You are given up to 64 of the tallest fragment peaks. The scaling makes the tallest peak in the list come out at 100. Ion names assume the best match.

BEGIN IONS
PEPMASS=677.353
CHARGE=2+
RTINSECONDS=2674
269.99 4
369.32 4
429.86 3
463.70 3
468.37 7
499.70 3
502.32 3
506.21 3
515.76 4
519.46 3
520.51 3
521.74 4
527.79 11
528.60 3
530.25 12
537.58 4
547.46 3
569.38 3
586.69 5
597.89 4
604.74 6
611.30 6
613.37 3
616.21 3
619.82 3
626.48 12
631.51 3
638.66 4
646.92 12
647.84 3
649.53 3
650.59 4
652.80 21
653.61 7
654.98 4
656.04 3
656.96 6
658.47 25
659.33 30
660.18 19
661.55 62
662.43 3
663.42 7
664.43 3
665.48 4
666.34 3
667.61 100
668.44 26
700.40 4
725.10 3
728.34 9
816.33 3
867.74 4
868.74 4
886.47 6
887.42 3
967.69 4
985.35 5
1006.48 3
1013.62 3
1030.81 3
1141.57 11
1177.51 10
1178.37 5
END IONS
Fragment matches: 269.99 [y(2) +HN], 369.32 [y(3) +V], 569.38 [y(5) +TV], 626.48 [y(6) +G], 527.79 [y(10)++], 1141.57 [y(11) +S], 728.34 [b(7)], 886.47 [b(9) +GT], 887.42 [b(9) isotope]
Assignment: VISGEEIGTVVHN
Probability correct: 0.99
Chemical formula: C58H96N16O21
Bonds covered: 7 of 12
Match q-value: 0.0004
Neutral mass: 1352.691 Da
Order not shown by the fragments: V1-I2, G4-I7, H12-N13

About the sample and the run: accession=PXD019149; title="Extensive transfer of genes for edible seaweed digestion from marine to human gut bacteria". The sample analysed here came from Bacteroides thetaiotaomicron. Bacteroides thetaiotaomicron strain 3731 was grown on seaweed-derived carrageenan or galactose as the sole carbon source, in triplicate. Soluble, secreted and membrane proteomes were enriched and analysed by LC-MS/MS to find proteins used in seaweed polysaccharide degradation. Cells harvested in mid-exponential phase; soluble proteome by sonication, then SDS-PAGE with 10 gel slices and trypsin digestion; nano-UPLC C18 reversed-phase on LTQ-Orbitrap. The sample: strain: 3731. Proteolytic enzyme: trypsin. Fragmentation was carried out by CID, with LTQ Orbitrap Classic as the instrument. Fragment m/z values are accurate only to about 0.5.